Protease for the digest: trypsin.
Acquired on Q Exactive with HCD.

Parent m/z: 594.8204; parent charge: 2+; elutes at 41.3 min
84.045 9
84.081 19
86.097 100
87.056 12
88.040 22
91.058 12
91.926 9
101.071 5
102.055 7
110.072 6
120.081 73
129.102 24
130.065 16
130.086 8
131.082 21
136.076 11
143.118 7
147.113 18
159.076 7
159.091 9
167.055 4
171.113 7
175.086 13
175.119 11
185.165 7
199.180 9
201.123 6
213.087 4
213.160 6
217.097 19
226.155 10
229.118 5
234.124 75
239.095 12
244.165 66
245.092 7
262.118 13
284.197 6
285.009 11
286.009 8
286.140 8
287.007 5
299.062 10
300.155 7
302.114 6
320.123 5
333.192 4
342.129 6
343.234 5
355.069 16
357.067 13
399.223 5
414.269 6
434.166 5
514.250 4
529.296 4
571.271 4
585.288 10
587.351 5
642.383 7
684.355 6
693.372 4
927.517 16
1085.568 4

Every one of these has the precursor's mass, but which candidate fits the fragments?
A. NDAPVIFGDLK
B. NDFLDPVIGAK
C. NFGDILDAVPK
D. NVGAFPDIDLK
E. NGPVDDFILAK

NFGDILDAVPK, labeled C. Count of matched b and y ions: 1 for A, 2 for B, 9 for C, 1 for D and 1 for E.

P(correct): 99%
Assignments:
84.08 → Imm-K-NH3
86.10 → Imm-L/I
87.06 → a1
88.04 → Imm-D
120.08 → Imm-F
129.10 → y1-H2O
130.09 → y1-NH3
143.12 → int(AV-CO)
147.11 → y1
171.11 → int(AV)
201.12 → int(DI-CO)
226.16 → y2-H2O
229.12 → int(DI)
234.12 → a2
244.17 → y2
245.09 → b2-NH3
262.12 → b2
286.14 → int(GDI)
300.16 → int(LDA)
302.11 → b3-NH3
320.12 → int(FGD)
343.23 → y3
399.22 → int(GDIL)
414.27 → y4
434.17 → b4
529.30 → y5
642.38 → y6
927.52 → y9